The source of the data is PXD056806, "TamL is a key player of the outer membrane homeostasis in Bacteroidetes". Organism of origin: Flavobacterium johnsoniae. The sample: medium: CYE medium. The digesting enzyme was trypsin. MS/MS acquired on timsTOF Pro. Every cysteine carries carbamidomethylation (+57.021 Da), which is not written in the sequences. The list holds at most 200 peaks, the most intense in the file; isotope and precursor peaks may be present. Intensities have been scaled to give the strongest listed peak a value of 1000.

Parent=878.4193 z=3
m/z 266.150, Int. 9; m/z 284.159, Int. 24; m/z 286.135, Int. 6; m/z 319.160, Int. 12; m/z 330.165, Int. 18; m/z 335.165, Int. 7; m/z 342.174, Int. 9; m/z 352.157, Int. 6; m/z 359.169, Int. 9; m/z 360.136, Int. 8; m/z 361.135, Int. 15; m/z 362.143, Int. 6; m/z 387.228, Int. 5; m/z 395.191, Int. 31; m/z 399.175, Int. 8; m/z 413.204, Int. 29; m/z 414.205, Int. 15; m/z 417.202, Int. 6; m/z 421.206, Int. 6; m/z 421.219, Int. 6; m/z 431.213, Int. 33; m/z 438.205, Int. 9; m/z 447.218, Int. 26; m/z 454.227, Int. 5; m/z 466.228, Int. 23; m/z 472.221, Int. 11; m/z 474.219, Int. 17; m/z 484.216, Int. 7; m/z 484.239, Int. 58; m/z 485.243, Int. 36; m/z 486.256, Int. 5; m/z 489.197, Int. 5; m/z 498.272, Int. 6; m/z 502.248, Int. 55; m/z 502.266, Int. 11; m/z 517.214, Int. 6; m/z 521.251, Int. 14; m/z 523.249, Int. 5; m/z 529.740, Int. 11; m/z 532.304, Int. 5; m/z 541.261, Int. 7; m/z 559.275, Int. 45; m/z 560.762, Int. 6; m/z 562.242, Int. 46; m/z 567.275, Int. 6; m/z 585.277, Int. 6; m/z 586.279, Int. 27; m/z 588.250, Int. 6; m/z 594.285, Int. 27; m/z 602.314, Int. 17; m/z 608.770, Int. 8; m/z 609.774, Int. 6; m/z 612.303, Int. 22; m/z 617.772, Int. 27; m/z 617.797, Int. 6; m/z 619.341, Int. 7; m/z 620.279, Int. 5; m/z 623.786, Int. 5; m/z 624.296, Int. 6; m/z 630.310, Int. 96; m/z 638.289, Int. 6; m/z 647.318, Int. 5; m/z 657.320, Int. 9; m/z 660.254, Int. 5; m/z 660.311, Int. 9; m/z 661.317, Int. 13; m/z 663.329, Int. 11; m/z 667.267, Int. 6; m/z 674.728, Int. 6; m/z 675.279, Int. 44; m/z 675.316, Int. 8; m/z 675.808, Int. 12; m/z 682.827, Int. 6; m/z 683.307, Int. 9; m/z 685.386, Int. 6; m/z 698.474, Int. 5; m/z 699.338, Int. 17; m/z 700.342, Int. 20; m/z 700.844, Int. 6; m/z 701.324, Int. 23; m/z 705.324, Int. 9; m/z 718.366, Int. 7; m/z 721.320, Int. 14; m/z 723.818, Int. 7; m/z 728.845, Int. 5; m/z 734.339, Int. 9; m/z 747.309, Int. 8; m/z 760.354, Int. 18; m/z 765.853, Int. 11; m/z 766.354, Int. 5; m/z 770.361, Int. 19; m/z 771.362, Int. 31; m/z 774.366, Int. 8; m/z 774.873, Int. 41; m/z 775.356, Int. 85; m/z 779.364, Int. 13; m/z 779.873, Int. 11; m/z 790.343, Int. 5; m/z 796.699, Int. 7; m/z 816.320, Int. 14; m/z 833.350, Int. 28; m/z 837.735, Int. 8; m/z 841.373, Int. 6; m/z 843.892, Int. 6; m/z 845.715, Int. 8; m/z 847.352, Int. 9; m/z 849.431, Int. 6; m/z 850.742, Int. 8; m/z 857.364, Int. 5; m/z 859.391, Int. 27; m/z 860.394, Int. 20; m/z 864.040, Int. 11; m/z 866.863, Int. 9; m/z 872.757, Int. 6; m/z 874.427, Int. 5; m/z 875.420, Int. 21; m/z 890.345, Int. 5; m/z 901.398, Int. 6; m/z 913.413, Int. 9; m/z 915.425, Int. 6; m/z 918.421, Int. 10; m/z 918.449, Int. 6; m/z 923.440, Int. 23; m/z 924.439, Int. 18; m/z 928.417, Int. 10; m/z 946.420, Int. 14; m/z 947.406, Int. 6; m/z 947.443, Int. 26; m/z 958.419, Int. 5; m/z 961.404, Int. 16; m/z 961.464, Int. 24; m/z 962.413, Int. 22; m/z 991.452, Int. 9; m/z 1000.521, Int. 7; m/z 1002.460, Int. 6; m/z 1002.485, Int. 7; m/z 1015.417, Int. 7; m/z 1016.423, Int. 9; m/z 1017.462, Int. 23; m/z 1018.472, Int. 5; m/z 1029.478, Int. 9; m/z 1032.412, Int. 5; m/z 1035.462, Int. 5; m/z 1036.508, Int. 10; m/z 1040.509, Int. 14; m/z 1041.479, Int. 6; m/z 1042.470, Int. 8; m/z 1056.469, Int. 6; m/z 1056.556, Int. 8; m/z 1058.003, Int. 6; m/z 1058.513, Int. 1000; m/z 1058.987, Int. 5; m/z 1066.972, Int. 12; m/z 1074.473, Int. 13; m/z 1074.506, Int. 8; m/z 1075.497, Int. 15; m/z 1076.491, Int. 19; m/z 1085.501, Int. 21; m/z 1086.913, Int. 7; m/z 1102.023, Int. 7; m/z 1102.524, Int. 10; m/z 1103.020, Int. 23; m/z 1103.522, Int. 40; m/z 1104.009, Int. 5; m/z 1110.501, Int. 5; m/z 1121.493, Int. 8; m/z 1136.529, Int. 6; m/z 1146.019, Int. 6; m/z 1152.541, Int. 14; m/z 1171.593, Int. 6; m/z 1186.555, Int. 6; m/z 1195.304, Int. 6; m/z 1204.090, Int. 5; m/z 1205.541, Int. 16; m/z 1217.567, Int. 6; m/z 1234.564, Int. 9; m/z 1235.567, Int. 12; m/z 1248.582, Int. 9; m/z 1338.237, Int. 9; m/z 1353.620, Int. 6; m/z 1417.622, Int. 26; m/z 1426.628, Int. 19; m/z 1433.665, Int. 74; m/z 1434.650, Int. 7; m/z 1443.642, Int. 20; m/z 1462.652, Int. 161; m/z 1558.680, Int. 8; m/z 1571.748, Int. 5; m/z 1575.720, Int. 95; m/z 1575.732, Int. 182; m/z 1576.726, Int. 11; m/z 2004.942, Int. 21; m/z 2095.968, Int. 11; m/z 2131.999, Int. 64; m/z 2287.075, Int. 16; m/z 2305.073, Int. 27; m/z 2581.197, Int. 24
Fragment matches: 319.160: y3 | 447.218: y4 | 562.242: y5 | 661.317: y6 | 775.356: y7 | 874.427: y8 | 961.464: y9 | 1058.513: y10 | 1171.593: y11 | 700.342: y13^2+ | 765.853: y14^2+ | 923.440: y17^2+ | 1002.460: y19^2+ | 2131.999: y21 | 1102.023: y22^2+ | 1152.541: y23^2+ | 330.165: b3 | 431.213: b4 | 502.248: b5 | 559.275: b6 | 630.310: b7 | 875.420: b10 | 1103.522: b12 | 1234.564: b13 | 1462.652: b15 | 1575.732: b16 | 472.221: y9-H2O^2+ | 1040.509: y10-H2O | 1041.479: y10-NH3 | 521.251: y10-NH3^2+ | 1029.478: y20-NH3^2+ | 1058.003: y21-NH3^2+ | 2287.075: y23-NH3 | 413.204: b4-H2O | 484.239: b5-H2O | 541.261: b6-H2O | 612.303: b7-H2O | 699.338: b8-H2O | 770.361: b9-H2O | 1085.501: b12-H2O | 1558.680: b16-NH3 | 602.314: a7 | 1434.650: a15 | 872.757: precursor-NH3^3+ | 266.150: int. PSV-H2O | 284.159: int. PSV | 360.136: int. MNN | 361.135: int. SASD | 414.205: b4-H2O 13C | 485.243: b5-H2O 13C | 700.844: y13^2+ 13C | 766.354: y14^2+ 13C | 1102.524: y22^2+ 13C | 1103.020: y22^2+ 13C2 | 1235.567: b13 13C | 1576.726: b16 13C
Interpretation: DLTTAGASASDIMNNIPSVNVDQDGK
Reliability: confident
Chemical formula: C107H177N31O44S
Calculated mass: 2632.2286 Da
Error: +2.8 ppm
Share of listed intensity explained: 60%
Bonds covered: 18 of 25
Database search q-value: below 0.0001
Residues whose order the peaks leave open: D1-T3, S8-A9, D11-I12, D24-K26